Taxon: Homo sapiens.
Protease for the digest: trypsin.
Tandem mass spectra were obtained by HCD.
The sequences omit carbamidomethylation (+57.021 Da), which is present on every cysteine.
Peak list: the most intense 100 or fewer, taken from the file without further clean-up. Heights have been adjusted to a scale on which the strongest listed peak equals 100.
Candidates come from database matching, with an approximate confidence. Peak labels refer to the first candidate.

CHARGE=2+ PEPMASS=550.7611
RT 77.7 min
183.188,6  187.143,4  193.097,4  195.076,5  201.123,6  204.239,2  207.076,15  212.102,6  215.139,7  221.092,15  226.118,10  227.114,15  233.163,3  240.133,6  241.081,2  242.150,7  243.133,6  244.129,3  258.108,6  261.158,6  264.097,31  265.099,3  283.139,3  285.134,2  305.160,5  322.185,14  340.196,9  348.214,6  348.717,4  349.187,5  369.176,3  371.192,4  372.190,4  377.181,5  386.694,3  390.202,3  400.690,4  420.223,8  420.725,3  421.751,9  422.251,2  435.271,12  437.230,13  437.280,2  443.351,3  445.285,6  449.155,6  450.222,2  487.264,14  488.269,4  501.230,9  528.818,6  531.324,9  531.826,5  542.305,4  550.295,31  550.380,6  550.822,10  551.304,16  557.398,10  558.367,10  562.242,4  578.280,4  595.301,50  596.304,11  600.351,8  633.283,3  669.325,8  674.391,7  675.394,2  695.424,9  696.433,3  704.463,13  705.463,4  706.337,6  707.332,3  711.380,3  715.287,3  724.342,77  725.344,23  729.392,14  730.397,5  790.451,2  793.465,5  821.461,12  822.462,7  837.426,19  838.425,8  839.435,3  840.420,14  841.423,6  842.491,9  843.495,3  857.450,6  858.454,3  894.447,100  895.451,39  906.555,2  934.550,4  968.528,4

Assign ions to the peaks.
ion	m/z
b1	207.076
internal LE-28	215.139
internal LF-28	233.163
internal LE	243.133
internal LF	261.158
b2	264.097
b2 isotope	265.099
y2-17	305.160
y2	322.185
a3	349.187
b3	377.181
y3	435.271
y4-17	578.280
y4	595.301
y4 isotope	596.304
y5-18	706.337
y5	724.342
y5 isotope	725.344
y6	837.426
y6 isotope	838.425
y6 2nd isotope	839.435
y7	894.447
y7 isotope	895.451

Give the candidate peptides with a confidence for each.
1) (+43.01)-YGLECLFR, probability 99%

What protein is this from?
La-related protein 1B (LARP1B, Q659C4), residues 771 to 778; it is shared, with other genes numbering 1.

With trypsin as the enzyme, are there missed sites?
The peptide contains none.

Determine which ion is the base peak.
The peak at m/z 894.447 comes from y7, that is, the last 7 residues (GLECLFR), charge 1+.

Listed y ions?
y2, y3, y4, y5, y6 and y7.